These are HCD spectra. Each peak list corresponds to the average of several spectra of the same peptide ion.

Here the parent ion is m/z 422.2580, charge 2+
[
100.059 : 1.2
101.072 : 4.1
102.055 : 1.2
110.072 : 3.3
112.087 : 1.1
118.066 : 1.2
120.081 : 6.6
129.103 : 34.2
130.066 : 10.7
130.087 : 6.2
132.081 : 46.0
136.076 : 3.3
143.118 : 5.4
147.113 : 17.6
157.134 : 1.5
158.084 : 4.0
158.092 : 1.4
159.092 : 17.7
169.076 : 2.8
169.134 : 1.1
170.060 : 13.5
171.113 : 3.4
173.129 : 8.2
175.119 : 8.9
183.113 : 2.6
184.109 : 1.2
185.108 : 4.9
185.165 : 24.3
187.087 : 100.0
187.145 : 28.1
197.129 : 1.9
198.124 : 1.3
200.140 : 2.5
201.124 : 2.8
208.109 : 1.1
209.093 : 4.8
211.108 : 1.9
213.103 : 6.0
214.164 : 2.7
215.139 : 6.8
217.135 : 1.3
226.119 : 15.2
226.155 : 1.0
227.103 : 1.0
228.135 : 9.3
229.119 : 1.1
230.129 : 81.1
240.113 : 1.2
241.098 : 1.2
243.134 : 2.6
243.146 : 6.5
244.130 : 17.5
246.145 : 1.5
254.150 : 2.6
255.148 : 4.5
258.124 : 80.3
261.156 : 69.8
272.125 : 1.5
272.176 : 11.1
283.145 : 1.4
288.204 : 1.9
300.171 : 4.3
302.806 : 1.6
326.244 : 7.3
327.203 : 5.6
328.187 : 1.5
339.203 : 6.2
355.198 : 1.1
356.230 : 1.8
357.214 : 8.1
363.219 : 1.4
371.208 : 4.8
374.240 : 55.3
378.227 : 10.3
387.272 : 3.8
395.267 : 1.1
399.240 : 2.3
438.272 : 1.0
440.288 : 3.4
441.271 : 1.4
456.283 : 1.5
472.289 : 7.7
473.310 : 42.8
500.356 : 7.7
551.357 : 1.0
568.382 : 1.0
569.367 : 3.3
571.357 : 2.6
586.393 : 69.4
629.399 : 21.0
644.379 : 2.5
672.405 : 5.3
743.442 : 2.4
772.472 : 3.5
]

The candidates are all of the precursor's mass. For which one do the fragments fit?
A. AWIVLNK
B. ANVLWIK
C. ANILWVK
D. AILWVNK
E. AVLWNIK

Best fit: A
Tally of matched b and y ions: 8 for A, 2 for B, 2 for C, 3 for D and 4 for E.

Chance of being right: 99%
Peak labels:
147.11 → y1
261.16 → y2
374.24 → y3
473.31 → y4
586.39 → y5
772.47 → y6
258.12 → b2
371.21 → b3
129.10 → y1-H2O
130.09 → y1-NH3
243.15 → y2-H2O
244.13 → y2-NH3
356.23 → y3-H2O
357.21 → y3-NH3
456.28 → y4-NH3
569.37 → y5-NH3
378.23 → y6-NH3++
240.11 → b2-H2O
230.13 → a2
200.14 → internal LN-CO
228.14 → internal LN
272.18 → internal WI-CO
300.17 → internal WI
326.24 → internal IVL
327.20 → internal VLN
399.24 → internal WIV
440.29 → internal IVLN
159.09 → imm(W)